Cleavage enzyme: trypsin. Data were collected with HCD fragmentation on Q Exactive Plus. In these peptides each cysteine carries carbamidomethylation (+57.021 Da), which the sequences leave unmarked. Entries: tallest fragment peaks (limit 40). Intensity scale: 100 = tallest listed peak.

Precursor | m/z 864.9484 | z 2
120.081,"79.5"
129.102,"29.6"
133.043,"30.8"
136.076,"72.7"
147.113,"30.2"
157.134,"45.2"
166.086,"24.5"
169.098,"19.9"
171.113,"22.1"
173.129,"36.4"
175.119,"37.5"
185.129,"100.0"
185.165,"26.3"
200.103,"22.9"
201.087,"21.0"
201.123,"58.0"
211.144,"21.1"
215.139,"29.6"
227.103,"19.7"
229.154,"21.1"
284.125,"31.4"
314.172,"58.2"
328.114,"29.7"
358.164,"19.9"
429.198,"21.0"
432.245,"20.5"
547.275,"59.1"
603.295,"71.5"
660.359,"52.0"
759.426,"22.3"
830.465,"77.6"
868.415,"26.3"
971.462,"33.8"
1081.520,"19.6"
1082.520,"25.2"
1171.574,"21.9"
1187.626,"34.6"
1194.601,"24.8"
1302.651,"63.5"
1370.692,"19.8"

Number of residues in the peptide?
A total of 16 residues.

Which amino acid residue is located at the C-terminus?
That is lysine (K).

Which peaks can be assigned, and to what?
147.113: y1 +K | 432.245: y4 +DGL | 547.275: y5 +N[Deamidated] | 660.359: y6 +L | 759.426: y7 +V | 830.465: y8 +A | 1187.626: y11 +DEI | 1302.651: y12 +D | 185.129: b2 +IA | 314.172: b3 +E | 129.102: y1-H2O | 157.134: a2 | 358.164: internal-ELD | 429.198: internal-AELD

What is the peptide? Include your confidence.
IAELDDEIAVLN[Deamidated]DGLK (firm)

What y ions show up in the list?
y1, y4, y5, y6, y7, y8, y11 and y12.